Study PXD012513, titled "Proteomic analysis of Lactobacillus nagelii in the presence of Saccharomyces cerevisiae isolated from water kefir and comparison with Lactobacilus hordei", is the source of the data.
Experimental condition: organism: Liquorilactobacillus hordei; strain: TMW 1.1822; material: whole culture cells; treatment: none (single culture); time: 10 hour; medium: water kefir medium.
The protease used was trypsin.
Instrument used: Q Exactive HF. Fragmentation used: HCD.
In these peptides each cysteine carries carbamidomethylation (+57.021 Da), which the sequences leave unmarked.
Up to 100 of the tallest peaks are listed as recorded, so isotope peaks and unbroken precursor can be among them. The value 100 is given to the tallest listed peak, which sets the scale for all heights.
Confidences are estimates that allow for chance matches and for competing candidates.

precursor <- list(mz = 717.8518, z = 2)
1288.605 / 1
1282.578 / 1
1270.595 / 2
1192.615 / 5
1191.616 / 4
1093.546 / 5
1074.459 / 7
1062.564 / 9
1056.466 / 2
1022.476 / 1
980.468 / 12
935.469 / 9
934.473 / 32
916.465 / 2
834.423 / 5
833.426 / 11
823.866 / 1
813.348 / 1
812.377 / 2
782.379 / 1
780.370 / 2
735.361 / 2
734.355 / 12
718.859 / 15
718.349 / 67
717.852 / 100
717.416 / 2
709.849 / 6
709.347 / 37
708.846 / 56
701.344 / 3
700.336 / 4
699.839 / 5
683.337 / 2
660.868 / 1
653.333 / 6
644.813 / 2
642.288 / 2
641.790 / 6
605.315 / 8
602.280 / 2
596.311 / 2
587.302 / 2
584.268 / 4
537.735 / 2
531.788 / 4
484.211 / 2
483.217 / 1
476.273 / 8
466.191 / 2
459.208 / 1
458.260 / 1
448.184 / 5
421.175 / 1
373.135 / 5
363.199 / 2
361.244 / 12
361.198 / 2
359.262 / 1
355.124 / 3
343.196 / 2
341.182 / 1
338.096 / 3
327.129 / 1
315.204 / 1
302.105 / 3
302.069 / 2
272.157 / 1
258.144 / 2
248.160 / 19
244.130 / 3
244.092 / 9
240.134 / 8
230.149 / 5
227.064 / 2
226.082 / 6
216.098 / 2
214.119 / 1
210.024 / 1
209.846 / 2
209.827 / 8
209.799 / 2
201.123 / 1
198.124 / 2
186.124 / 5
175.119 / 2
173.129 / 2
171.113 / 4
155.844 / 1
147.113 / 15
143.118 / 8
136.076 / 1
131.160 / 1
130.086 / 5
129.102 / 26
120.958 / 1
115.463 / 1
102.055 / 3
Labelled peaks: y(1) +K = 147.113, y(2) +T = 248.160, y(3) +L = 361.244, y(4) +D = 476.273, y(5) +E = 605.315, y(6) +E = 734.355, y(7) +V = 833.426, y(8) +T = 934.473, y(9) +K = 1062.564, y(9)^2+ = 531.788, y(10) +E = 1191.616, y(10)^2+ = 596.311, y(11)^2+ +N = 653.333, b(2) +EN = 244.092, b(3) +E = 373.135, b(5) +KT = 602.280, b(9) = 1074.459, b(9)^2+ = 537.735, b(11) +LT = 1288.605, y(1)-H2O = 129.102, y(1)-NH3 = 130.086, y(2)-H2O = 230.149, y(4)-H2O = 458.260, y(5)-H2O = 587.302, y(8)-H2O = 916.465, y(11)-NH3^2+ = 644.813, b(2)-H2O = 226.082, b(2)-NH3 = 227.064, b(3)-H2O = 355.124, b(4)-H2O = 483.217, b(4)-NH3 = 484.211, b(5)-H2O = 584.268, b(6)-H2O = 683.337, b(7)-H2O = 812.377, b(11)-H2O = 1270.595, a(1) = 102.055, a(2) = 216.098, p-H2O^2+ = 708.846, p^2+ = 717.852, TV-CO internal = 173.129, TV internal = 201.123, EK-H2O internal = 240.134, EK internal = 258.144, TVEE internal = 459.208, p-H2O^2+ 13C = 709.347, p-H2O^2+ 13C2 = 709.849, p^2+ 13C = 718.349, y(6) 13C = 735.361, y(7) 13C = 834.423, y(8) 13C = 935.469, y(10) 13C = 1192.615
Putative peptide: ENEKTVEEDLTK
P(correct): 99%
Runners-up: -
Molecular formula: C59H99N15O26
Precursor error: +0.3 ppm
Explained intensity: 80%
Bonds covered: 11 of 11